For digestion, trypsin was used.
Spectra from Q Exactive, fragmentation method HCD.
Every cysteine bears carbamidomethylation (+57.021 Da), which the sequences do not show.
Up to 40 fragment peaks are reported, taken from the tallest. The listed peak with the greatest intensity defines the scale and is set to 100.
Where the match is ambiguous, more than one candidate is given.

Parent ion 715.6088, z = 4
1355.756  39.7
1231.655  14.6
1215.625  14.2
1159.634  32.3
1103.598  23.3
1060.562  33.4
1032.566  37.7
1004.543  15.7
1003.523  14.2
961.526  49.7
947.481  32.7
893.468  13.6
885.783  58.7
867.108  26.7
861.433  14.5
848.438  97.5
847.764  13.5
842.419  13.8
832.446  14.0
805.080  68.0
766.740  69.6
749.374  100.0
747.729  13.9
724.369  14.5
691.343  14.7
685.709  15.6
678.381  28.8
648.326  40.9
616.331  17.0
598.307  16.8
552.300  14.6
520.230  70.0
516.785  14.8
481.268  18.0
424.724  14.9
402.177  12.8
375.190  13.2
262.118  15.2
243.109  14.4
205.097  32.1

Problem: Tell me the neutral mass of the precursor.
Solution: By the relation M = (m/z − 1.00728) × 4, M is 2858.406 Da.

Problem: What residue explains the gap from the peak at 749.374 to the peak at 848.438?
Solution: Gap of 99.064 observed, consistent with residue mass 99.068 for valine (V).

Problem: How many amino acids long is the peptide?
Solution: Residue count: 28.

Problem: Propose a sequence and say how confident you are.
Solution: GFGGQDGGELRPLQSEGAAALVTKGCQR
Estimated confidence: 0.99

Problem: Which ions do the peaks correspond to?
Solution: b2 at 205.097; internal GGQ at 243.109; b3 at 262.118; y6(2+) at 375.190; y7(2+) at 424.724; y8(2+) at 481.268; y9(2+) at 516.785; y4 at 520.230; y10(2+) at 552.300; y12(2+) at 616.331; y5 at 648.326; y19(3+) at 685.709; y14(2+) at 724.369; y21(3+) at 747.729; y6 at 749.374; y22(3+) at 766.740; y23(3+) at 805.080; y24(3+) at 847.764; y7 at 848.438; y26(3+) at 885.783; y17(2+) at 893.468; y8 at 961.526; y9 at 1032.566; y10 at 1103.598; y12 at 1231.655